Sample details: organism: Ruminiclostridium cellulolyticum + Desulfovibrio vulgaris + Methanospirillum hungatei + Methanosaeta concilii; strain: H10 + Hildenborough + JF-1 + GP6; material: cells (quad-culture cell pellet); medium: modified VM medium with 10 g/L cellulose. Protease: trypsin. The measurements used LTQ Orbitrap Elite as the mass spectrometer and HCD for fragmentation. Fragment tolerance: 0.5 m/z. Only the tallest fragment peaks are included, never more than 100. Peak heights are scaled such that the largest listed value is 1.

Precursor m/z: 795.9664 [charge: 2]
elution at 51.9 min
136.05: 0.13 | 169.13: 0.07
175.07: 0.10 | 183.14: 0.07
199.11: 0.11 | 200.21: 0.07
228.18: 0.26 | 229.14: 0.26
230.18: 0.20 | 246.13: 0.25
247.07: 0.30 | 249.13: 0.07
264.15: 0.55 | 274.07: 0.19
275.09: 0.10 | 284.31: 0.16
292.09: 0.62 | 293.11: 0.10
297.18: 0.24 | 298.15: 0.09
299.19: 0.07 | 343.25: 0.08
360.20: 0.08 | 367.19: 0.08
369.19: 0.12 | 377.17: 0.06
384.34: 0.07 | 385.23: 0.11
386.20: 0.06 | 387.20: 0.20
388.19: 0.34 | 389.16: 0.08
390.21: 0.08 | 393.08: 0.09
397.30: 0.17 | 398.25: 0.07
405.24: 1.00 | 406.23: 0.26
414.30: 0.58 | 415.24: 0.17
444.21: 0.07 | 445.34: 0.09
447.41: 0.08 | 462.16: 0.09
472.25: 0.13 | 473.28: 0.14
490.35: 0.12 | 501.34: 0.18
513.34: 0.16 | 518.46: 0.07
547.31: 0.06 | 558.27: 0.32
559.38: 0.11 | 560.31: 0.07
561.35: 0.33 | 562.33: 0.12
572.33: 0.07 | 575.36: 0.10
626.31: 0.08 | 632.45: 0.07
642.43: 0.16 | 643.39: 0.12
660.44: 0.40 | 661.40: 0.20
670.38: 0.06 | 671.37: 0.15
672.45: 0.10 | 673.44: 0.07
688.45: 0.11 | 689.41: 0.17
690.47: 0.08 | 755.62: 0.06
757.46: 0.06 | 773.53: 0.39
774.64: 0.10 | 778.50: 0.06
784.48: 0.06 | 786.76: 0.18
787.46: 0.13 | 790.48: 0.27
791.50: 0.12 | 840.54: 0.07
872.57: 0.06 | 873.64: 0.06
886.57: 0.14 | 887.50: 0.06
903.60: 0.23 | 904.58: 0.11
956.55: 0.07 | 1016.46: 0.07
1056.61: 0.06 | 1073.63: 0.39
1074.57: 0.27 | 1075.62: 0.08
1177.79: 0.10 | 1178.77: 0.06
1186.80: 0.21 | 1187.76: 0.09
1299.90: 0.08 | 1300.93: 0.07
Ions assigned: 246.13 (y2 +QV), 414.30 (y4 +PA), 561.35 (y5 +F), 689.41 (y6 +K), 790.48 (y7 +T), 903.60 (y8 +I), 1073.63 (y10 +GL), 1186.80 (y11 +I), 1299.90 (y12 +L), 292.09 (b2 +QY), 405.24 (b3 +L), 518.46 (b4 +I), 575.36 (b5 +G), 688.45 (b6 +L), 1177.79 (b10), 228.18 (y2-H2O), 229.14 (y2-NH3), 886.57 (y8-NH3), 1056.61 (y10-NH3), 274.07 (b2-H2O), 387.20 (b3-H2O), 388.19 (b3-NH3), 501.34 (b4-NH3), 558.27 (b5-NH3), 670.38 (b6-H2O), 671.37 (b6-NH3), 784.48 (b7-NH3), 264.15 (a2), 377.17 (a3), 490.35 (a4), 547.31 (a5), 660.44 (a6), 773.53 (a7 or y7-NH3), 136.05 (imm Y), 389.16 (b3-NH3 isotope), 406.23 (b3 isotope), 415.24 (y4 isotope), 559.38 (b5-NH3 isotope), 562.33 (y5 isotope), 690.47 (y6 isotope), 791.50 (y7 isotope), 887.50 (y8-NH3 isotope), 904.58 (y8 isotope), 1074.57 (y10 isotope), 1178.77 (b10 isotope), 1187.76 (y11 isotope), 1300.93 (y12 isotope)
Proposed sequence: QYLIGLITKFPAQV, 99%
Modifications: none
Chemical formula: C77H123N17O19
Monoisotopic mass: 1589.9181 Da
Intensity explained: 65%
Neutral mass: 1589.918 Da
Order taken from the database: Q1-Y2, P11-A12, Q13-V14